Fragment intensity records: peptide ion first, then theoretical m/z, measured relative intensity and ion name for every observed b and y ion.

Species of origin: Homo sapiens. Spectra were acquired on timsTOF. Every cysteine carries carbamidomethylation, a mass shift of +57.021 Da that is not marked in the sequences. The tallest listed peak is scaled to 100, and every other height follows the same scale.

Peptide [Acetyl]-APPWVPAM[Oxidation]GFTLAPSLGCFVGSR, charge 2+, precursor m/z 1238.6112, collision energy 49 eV
{"mz": 565.3093, "int": 41} "y_5"
{"mz": 1079.5303, "int": 100} "y_10"
{"mz": 1150.5674, "int": 18} "y_11"
{"mz": 1326.6552, "int": 30} "b_12"
{"mz": 1364.6991, "int": 55} "y_13"
{"mz": 1397.6923, "int": 86} "b_13"

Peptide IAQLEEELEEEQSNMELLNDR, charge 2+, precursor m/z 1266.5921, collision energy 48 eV
{"mz": 404.1888, "int": 100} "y_3"
{"mz": 517.2729, "int": 69} "y_4"
{"mz": 630.3569, "int": 55} "y_5"
{"mz": 684.3563, "int": 78} "b_6"
{"mz": 759.3995, "int": 75} "y_6"
{"mz": 813.3989, "int": 34} "b_7"
{"mz": 890.4400, "int": 49} "y_7"
{"mz": 926.4829, "int": 30} "b_8"
{"mz": 1004.4830, "int": 21} "y_8"
{"mz": 1091.5150, "int": 23} "y_9"
{"mz": 1184.5681, "int": 70} "b_10"
{"mz": 1219.5736, "int": 35} "y_10"
{"mz": 1313.6107, "int": 34} "b_11"
{"mz": 1441.6693, "int": 46} "b_12"

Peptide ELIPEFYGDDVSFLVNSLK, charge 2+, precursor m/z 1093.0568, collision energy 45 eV
{"mz": 243.1339, "int": 100} "b_2"
{"mz": 356.2180, "int": 41} "b_3"
{"mz": 461.2718, "int": 41} "y_4"
{"mz": 560.3402, "int": 49} "y_5"
{"mz": 582.3134, "int": 27} "b_5"
{"mz": 673.4243, "int": 34} "y_6"
{"mz": 729.3818, "int": 45} "b_6"
{"mz": 892.4451, "int": 36} "b_7"
{"mz": 907.5247, "int": 36} "y_8"
{"mz": 1121.6201, "int": 57} "y_10"
{"mz": 1236.6471, "int": 36} "y_11"
{"mz": 1293.6685, "int": 32} "y_12"
{"mz": 1456.7318, "int": 78} "y_13"

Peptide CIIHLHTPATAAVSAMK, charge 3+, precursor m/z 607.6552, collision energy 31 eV
{"mz": 274.1220, "int": 24} "b_2"
{"mz": 436.2224, "int": 43} "y_4"
{"mz": 438.2314, "int": 94} "b_7(2+)"
{"mz": 473.7549, "int": 60} "y_10(2+)"
{"mz": 524.2650, "int": 48} "b_4"
{"mz": 524.2788, "int": 83} "y_11(2+)"
{"mz": 535.2908, "int": 74} "y_5"
{"mz": 606.3279, "int": 50} "y_6"
{"mz": 608.3188, "int": 95} "b_11(2+)"
{"mz": 677.3651, "int": 49} "y_7"
{"mz": 717.8798, "int": 65} "y_14(2+)"
{"mz": 772.4061, "int": 74} "b_15(2+)"
{"mz": 774.4080, "int": 100} "b_6"
{"mz": 774.4218, "int": 17} "y_15(2+)"
{"mz": 778.4128, "int": 58} "y_8"
{"mz": 830.9638, "int": 53} "y_16(2+)"
{"mz": 849.4499, "int": 30} "y_9"
{"mz": 875.4556, "int": 30} "b_7"
{"mz": 946.5026, "int": 38} "y_10"

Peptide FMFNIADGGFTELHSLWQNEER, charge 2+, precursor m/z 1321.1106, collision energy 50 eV
{"mz": 675.3057, "int": 100} "y_5"
{"mz": 839.3756, "int": 80} "b_7"
{"mz": 974.4690, "int": 27} "y_7"
{"mz": 1311.6440, "int": 62} "y_10"
{"mz": 1330.5773, "int": 45} "b_12"

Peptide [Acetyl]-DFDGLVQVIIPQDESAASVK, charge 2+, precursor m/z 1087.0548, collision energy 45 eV
{"mz": 420.1401, "int": 26} "b_3"
{"mz": 475.2875, "int": 69} "y_5"
{"mz": 477.1616, "int": 69} "b_4"
{"mz": 590.2457, "int": 75} "b_5"
{"mz": 689.3141, "int": 100} "b_6"
{"mz": 691.3621, "int": 62} "y_7"
{"mz": 806.3890, "int": 50} "y_8"
{"mz": 817.3727, "int": 59} "b_7"
{"mz": 916.4411, "int": 62} "b_8"
{"mz": 1029.5251, "int": 78} "b_9"
{"mz": 1031.5004, "int": 28} "y_10"
{"mz": 1142.6093, "int": 53} "b_10"
{"mz": 1144.5845, "int": 50} "y_11"
{"mz": 1257.6685, "int": 37} "y_12"

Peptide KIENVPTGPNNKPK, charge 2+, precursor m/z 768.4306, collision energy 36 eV
{"mz": 244.1656, "int": 41} "y_2"
{"mz": 371.2289, "int": 19} "b_3"
{"mz": 372.2605, "int": 25} "y_3"
{"mz": 485.2718, "int": 20} "b_4"
{"mz": 486.3035, "int": 22} "y_4"
{"mz": 584.3402, "int": 54} "b_5"
{"mz": 681.3930, "int": 16} "b_6"
{"mz": 697.3992, "int": 45} "y_6"
{"mz": 754.4206, "int": 48} "y_7"
{"mz": 782.4407, "int": 18} "b_7"
{"mz": 839.4622, "int": 18} "b_8"
{"mz": 855.4683, "int": 32} "y_8"
{"mz": 936.5149, "int": 10} "b_9"
{"mz": 952.5211, "int": 100} "y_9"
{"mz": 1050.5579, "int": 20} "b_10"
{"mz": 1051.5895, "int": 14} "y_10"
{"mz": 1164.6007, "int": 11} "b_11"
{"mz": 1165.6324, "int": 14} "y_11"
{"mz": 1292.6957, "int": 17} "b_12"
{"mz": 1294.6750, "int": 24} "y_12"
{"mz": 1407.7590, "int": 21} "y_13"

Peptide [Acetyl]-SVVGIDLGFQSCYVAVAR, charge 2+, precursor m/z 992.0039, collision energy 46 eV
{"mz": 246.1561, "int": 81} "y_2"
{"mz": 328.1867, "int": 57} "b_3"
{"mz": 385.2082, "int": 100} "b_4"
{"mz": 416.2616, "int": 53} "y_4"
{"mz": 498.2922, "int": 72} "b_5"
{"mz": 613.3192, "int": 84} "b_6"
{"mz": 726.4033, "int": 28} "b_7"
{"mz": 783.4247, "int": 49} "b_8"
{"mz": 838.4240, "int": 28} "y_7"
{"mz": 925.4560, "int": 31} "y_8"
{"mz": 930.4931, "int": 31} "b_9"
{"mz": 1053.5146, "int": 29} "y_9"
{"mz": 1200.5830, "int": 23} "y_10"
{"mz": 1257.6045, "int": 43} "y_11"

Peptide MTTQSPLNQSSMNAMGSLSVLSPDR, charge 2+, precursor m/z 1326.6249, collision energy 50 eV
{"mz": 387.1987, "int": 85} "y_3"
{"mz": 474.2307, "int": 100} "y_4"
{"mz": 587.3148, "int": 62} "y_5"
{"mz": 686.3832, "int": 34} "y_6"
{"mz": 773.4152, "int": 59} "y_7"
{"mz": 886.4993, "int": 64} "y_8"
{"mz": 1001.4720, "int": 37} "b_9"
{"mz": 1088.5040, "int": 33} "b_10"

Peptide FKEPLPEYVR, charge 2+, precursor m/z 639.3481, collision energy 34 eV
{"mz": 276.1707, "int": 24} "b_2"
{"mz": 405.2133, "int": 57} "b_3"
{"mz": 437.2507, "int": 51} "y_3"
{"mz": 566.2933, "int": 23} "y_4"
{"mz": 615.3501, "int": 29} "b_5"
{"mz": 663.3461, "int": 67} "y_5"
{"mz": 776.4301, "int": 11} "y_6"
{"mz": 841.4454, "int": 12} "b_7"
{"mz": 873.4829, "int": 100} "y_7"
{"mz": 1002.5255, "int": 24} "y_8"
{"mz": 1004.5088, "int": 34} "b_8"
{"mz": 1103.5771, "int": 18} "b_9"
{"mz": 1130.6205, "int": 27} "y_9"

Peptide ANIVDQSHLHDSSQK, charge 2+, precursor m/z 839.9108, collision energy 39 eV
{"mz": 299.1714, "int": 95} "b_3"
{"mz": 398.2398, "int": 61} "b_4"
{"mz": 449.2354, "int": 51} "y_4"
{"mz": 513.2667, "int": 24} "b_5"
{"mz": 564.2624, "int": 30} "y_5"
{"mz": 701.3213, "int": 64} "y_6"
{"mz": 728.3574, "int": 59} "b_7"
{"mz": 814.4053, "int": 31} "y_7"
{"mz": 865.4163, "int": 32} "b_8"
{"mz": 951.4643, "int": 100} "y_8"
{"mz": 978.5003, "int": 41} "b_9"
{"mz": 1038.4963, "int": 43} "y_9"
{"mz": 1115.5592, "int": 43} "b_10"
{"mz": 1230.5862, "int": 44} "b_11"
{"mz": 1281.5818, "int": 24} "y_11"
{"mz": 1380.6503, "int": 32} "y_12"

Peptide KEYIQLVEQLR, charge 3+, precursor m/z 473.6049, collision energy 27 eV
{"mz": 288.2030, "int": 49} "y_2"
{"mz": 331.6790, "int": 43} "b_5(2+)"
{"mz": 388.2211, "int": 23} "b_6(2+)"
{"mz": 416.2616, "int": 22} "y_3"
{"mz": 421.2082, "int": 50} "b_3"
{"mz": 534.2922, "int": 37} "b_4"
{"mz": 545.3042, "int": 100} "y_4"
{"mz": 581.3350, "int": 12} "y_9(2+)"
{"mz": 644.3726, "int": 67} "y_5"
{"mz": 662.3508, "int": 77} "b_5"
{"mz": 757.4567, "int": 59} "y_6"
{"mz": 775.4349, "int": 19} "b_6"
{"mz": 885.5153, "int": 31} "y_7"